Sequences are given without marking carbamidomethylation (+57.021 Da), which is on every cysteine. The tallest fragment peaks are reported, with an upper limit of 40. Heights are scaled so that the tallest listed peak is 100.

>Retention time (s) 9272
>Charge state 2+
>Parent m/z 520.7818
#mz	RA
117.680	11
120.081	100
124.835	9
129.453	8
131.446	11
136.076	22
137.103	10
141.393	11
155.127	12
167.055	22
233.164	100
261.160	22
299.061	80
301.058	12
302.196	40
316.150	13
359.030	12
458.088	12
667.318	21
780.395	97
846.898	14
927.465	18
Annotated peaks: 120.081 [imm. F]
Peptide: M(+15.99)LIFWTIT
Confidence: tentative, 60%
Alternative assignments: none close

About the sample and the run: The sample comes from Homo sapiens. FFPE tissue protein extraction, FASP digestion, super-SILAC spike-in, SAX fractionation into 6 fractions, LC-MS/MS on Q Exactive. Experimental condition: material: FFPE prostate tissue; extract: whole cell protein extract; method: super-SILAC spike-in, SAX fractionation, Q Exactive. Fragmentation used: HCD.